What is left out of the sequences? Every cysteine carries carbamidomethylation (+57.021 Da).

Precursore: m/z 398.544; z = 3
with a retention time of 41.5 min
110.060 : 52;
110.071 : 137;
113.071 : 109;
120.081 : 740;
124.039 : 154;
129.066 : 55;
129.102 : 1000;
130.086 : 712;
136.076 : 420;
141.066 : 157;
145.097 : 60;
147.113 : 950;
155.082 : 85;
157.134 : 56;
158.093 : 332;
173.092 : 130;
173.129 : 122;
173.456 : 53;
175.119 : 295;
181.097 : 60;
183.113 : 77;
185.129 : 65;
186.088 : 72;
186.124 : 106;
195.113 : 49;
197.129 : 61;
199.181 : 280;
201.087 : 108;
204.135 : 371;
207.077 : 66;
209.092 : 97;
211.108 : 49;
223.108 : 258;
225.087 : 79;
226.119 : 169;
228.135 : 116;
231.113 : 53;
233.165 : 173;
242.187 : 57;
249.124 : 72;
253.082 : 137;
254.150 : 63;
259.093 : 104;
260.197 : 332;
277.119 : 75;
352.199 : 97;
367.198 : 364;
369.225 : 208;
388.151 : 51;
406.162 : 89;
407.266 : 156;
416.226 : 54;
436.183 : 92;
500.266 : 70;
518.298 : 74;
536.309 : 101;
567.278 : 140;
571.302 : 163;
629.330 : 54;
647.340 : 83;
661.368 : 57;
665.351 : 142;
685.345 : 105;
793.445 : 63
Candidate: NATNKEEFLK
P(correct): 99%
Other candidates: none found
Modifications: none; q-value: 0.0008; Source protein: Ethanolamine ammonia-lyase small subunit (eutC, Q8RH35); Organism: Fusobacterium nucleatum
Annotation: [(120.08, "immonium F"), (129.10, "y1-H2O"), (130.09, "y1-NH3"), (147.11, "y1"), (158.09, "a2"), (186.09, "b2"), (204.14, "y3 2+"), (242.19, "y2-H2O"), (260.20, "y2"), (388.15, "int EEF-H2O"), (406.16, "int EEF"), (407.27, "y3"), (518.30, "y4-H2O"), (536.31, "y4"), (647.34, "y5-H2O"), (665.35, "y5"), (793.45, "y6")]

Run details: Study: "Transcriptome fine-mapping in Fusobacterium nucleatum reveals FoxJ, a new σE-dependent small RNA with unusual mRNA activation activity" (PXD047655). The origin of the sample is Fusobacterium nucleatum subsp. nucleatum ATCC 23726. Experimental condition: strain: ATCC 23726; material: cells; genome: NZ_CP028109.1. The proteins had been digested by trypsin. Setup: Orbitrap Fusion, HCD.